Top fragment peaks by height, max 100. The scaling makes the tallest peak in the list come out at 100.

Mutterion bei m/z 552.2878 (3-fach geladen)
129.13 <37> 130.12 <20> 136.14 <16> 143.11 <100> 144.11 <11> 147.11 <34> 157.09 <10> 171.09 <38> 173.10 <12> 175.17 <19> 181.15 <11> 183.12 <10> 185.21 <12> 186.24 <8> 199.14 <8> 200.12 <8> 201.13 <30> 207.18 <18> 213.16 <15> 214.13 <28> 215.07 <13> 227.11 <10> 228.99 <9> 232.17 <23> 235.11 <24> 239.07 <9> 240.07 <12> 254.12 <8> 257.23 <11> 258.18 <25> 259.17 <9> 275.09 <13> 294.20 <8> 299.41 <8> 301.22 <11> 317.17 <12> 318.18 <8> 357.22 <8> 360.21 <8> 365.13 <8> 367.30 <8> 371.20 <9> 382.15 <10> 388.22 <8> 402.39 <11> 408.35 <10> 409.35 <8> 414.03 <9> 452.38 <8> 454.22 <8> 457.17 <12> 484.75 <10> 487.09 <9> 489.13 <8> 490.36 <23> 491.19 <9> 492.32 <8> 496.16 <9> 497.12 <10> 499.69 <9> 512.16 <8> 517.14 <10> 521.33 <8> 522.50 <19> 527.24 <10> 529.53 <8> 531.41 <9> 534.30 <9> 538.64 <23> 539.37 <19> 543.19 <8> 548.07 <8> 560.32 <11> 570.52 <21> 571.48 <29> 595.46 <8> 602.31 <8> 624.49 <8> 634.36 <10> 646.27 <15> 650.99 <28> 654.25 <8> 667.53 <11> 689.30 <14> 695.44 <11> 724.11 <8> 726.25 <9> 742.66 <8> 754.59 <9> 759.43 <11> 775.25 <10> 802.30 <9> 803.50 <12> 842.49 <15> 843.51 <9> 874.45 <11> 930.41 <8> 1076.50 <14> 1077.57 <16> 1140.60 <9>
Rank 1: AVSSGLPHM(ox)IEELQK
Conf.: confident, 99%
Chemical formula: C71H119N19O24S
Explained intensity: 24%
From protein: Cullin-2 (Cul2, Q9D4H8)
Protein positions: 303-317
Neutral mass: 1653.842 Da
Fragment annotation:
y1-H2O 129.13
a2 143.11
y1 147.11
b2 171.09
b3-H2O 240.07
y2 275.09
y3 388.22
b5 402.39
y4 517.14
y8++ 522.50
b12++ 634.36
y5 646.27
y6 759.43
y9 1140.60

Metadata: Sampled organism(s): Mus musculus. The sample: material: spinal cord lysate; extract: SDS-PAGE gel slice, in-gel trypsin digest. These spectra were measured on Orbitrap Fusion Lumos. Fragments were measured at unit resolution, so match them within 0.5 m/z.